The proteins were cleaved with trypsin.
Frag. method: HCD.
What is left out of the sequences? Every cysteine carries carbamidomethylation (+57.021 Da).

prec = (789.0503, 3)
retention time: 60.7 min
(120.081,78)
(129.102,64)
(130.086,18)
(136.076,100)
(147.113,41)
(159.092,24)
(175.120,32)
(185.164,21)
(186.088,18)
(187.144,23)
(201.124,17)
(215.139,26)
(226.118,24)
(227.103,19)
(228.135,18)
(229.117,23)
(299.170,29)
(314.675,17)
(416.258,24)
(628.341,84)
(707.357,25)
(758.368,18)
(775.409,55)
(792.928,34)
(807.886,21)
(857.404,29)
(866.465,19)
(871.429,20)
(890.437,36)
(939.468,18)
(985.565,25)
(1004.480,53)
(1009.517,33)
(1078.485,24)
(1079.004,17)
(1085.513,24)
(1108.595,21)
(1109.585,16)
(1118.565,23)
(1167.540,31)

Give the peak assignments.
175.120 = y(1), 416.258 = y(3), 628.341 = y(5), 314.675 = y(5)++, 775.409 = y(6), 890.437 = y(7), 1004.480 = y(8), 1167.540 = y(9), 186.088 = b(2), 299.170 = b(3), 857.404 = b(8), 1085.513 = b(10), 201.124 = internal EV-CO, 229.117 = internal EV, 120.081 = imm. F, 136.076 = imm. Y

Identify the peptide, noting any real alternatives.
NALAQETEVELYNDFPDQIR
Conf.: 0.99
Also possible: none found

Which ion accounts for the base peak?
The identity of the m/z 136.076 peak is imm. Y: the immonium ion of tyrosine.